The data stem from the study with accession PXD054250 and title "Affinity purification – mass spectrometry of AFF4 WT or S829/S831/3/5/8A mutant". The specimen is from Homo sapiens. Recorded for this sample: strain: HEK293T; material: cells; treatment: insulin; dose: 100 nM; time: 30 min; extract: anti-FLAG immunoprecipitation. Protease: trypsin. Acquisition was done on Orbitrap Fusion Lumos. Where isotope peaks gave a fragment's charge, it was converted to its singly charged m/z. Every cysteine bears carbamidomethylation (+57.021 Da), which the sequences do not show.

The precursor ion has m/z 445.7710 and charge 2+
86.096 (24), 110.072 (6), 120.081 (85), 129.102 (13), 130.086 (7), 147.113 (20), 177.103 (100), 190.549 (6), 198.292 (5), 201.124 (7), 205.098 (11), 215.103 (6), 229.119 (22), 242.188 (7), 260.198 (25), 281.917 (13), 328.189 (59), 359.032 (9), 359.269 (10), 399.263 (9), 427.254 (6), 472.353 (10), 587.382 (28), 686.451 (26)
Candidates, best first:
  GFVDLVIK - 99%
Calculated mass: 889.5273 Da | Precursor error: +0.2 ppm | Share of listed intensity explained: 91% | Order not fixed by the main ion series: G1-F2
Peak assignments: 147.113: y1, 260.198: y2, 359.269: y3, 472.353: y4, 587.382: y5, 686.451: y6, 205.098: b2, 129.102: y1-H2O, 130.086: y1-NH3, 242.188: y2-H2O, 177.103: a2, 201.124: internal DL-CO, 215.103: internal VD, 229.119: internal DL, 328.189: internal VDL, 427.254: internal VDLV, 86.096: imm L/I, 120.081: imm F